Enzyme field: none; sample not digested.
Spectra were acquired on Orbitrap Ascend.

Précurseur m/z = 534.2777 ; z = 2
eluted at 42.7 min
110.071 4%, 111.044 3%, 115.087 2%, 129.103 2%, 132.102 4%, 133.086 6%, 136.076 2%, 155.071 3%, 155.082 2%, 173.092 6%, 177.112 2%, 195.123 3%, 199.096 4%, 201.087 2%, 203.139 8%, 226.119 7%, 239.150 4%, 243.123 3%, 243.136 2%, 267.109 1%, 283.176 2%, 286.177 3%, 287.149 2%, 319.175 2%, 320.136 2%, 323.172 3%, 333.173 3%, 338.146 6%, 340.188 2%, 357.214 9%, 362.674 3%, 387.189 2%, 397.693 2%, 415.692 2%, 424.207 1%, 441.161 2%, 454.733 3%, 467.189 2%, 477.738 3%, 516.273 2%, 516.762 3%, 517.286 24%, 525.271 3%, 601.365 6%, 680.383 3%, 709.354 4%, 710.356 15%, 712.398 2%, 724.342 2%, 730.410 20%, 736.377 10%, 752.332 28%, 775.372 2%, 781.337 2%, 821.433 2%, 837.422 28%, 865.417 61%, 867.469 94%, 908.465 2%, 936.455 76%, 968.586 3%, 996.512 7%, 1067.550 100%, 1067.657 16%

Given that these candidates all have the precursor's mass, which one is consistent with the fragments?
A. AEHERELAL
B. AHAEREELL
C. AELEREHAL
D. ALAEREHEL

Answer: A (AEHERELAL). Counting the matched b and y ions gives 12 for A, 3 for B, 7 for C and 3 for D.

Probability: 99%
Peak annotations: 132.102 [y1] | 203.139 [y2] | 601.365 [y5] | 730.410 [y6] | 867.469 [y7] | 996.512 [y8] | 201.087 [b2] | 338.146 [b3] | 467.189 [b4] | 752.332 [b6] | 865.417 [b7] | 936.455 [b8] | 712.398 [y6-H2O] | 320.136 [b3-H2O] | 424.207 [b7-H2O++] | 173.092 [a2] | 724.342 [a6] | 837.422 [a7] | 908.465 [a8] | 525.271 [p-H2O++] | 1067.550 [p] | 243.136 [internal EL] | 267.109 [internal EH] | 110.071 [Imm-H]